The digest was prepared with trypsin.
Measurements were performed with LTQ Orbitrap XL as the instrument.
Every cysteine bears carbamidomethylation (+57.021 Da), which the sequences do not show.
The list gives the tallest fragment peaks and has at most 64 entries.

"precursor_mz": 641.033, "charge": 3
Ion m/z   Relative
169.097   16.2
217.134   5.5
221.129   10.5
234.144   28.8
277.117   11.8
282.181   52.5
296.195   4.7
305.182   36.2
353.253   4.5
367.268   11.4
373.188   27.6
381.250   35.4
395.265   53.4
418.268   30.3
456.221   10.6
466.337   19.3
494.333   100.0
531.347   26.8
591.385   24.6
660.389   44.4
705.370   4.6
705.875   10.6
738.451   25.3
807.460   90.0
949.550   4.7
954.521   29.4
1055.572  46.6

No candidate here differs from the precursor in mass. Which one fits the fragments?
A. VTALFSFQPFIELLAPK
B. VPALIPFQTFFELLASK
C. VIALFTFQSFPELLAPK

Choice B, VPALIPFQTFFELLASK. Looking at matched b and y ions, we get 0 for A, 12 for B and 0 for C.

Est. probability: 0.99
Assigned peaks: [(169.10, "internal-PA"), (234.14, "y2"), (277.12, "internal-FE"), (282.18, "internal-PAL"), (305.18, "y3"), (353.25, "a4"), (373.19, "internal-PFQ"), (381.25, "b4"), (395.27, "internal-PALI"), (418.27, "y4"), (466.34, "a5"), (494.33, "b5"), (531.35, "y5"), (591.39, "b6"), (660.39, "y6"), (705.37, "y12-H2O^2+"), (705.88, "y12-NH3^2+"), (738.45, "b7"), (807.46, "y7"), (949.55, "b9-H2O"), (954.52, "y8"), (1055.57, "y9")]